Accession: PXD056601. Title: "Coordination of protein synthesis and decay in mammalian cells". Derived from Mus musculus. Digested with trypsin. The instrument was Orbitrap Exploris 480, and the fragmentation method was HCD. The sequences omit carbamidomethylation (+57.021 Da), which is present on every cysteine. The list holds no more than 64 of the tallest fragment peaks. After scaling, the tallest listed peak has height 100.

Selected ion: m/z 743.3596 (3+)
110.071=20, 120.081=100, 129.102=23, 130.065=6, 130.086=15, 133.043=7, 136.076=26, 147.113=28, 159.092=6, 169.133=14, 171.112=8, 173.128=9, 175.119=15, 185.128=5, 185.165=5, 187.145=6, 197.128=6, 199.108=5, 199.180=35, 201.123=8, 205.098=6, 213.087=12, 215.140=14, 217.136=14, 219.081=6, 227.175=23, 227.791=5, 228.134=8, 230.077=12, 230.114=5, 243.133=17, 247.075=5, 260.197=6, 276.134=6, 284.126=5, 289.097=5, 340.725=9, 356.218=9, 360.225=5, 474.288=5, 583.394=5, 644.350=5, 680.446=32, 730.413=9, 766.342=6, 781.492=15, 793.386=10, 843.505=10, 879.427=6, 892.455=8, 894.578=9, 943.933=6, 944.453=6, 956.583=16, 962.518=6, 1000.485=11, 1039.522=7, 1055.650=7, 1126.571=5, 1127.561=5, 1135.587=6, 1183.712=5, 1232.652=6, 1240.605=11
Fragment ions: y1 = 147.11, y4 = 474.29, y11 = 1232.65, b2 = 247.08, y1-H2O = 129.10, y1-NH3 = 130.09, a2 = 219.08, int PDA = 284.13, immonium F = 120.08
Peptide call: MDMTQLEFPDATFQVVLDK
Conf.: 0.90
Molecular formula: C99H154N22O32S2; Calculated monoisotopic mass: 2227.0541 Da; Mass error: +1.3 ppm; Intensity explained: 26%; Cleavages seen: 4 of 18; Source protein: eEF1A lysine and N-terminal methyltransferase (Mettl13, Q91YR5); Protein positions: 103-121; Taxon: Mus musculus; Measured neutral mass: 2227.057 Da; Residues whose order the peaks leave open: M1-D2, M3-F8, P9-V15, V16-D18